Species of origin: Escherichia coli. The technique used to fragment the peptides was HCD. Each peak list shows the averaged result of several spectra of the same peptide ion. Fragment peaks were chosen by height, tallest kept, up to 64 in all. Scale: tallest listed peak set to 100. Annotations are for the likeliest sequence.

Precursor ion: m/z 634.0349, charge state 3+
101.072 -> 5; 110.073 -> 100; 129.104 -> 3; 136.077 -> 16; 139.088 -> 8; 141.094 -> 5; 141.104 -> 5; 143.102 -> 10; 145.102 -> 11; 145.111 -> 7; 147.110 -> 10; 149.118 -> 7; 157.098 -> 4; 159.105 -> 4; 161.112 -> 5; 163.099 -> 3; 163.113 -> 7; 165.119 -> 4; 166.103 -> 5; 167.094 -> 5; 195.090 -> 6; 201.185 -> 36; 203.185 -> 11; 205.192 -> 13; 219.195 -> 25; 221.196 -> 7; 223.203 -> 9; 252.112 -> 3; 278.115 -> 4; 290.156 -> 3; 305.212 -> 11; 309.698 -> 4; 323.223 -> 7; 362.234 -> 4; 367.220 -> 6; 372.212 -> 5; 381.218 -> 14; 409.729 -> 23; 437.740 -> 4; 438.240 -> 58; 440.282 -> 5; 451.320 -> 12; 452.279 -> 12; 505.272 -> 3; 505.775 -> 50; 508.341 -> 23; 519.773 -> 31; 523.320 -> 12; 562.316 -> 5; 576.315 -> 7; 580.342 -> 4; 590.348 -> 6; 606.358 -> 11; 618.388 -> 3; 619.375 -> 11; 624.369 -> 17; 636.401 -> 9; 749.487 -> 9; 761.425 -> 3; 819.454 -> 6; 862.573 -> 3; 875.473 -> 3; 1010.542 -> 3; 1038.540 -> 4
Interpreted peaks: 451.320: y1, 508.341: y2, 636.401: y3, 749.487: y4, 862.573: y5, 452.279: b1, 523.320: b2, 624.369: b3, 761.425: b4, 381.218: b4++, 409.729: b5++, 875.473: b6, 438.240: b6++, 1038.540: b7, 519.773: b7++, 576.315: b8++, 618.388: y3-H2O, 619.375: y3-NH3, 606.358: b3-H2O, 372.212: b4-H2O++, 1010.542: a7, 167.094: internal HG-CO, 195.090: internal HG, 252.112: internal HGG, 278.115: internal GGY, 101.072: imm. Q, 110.073: imm. H, 136.077: imm. Y, 305.212: tag ion
Putative IDs:
#1 (itraq8)-FATHGGYLLQGK(itraq8)	0.99
Modifications: an iTRAQ 8-plex tag on the N-terminus and an iTRAQ 8-plex tag on K12
From protein: Bifunctional aldehyde-alcohol dehydrogenase AdhE (adhE, P0A9Q7)
Protein's organism: Escherichia coli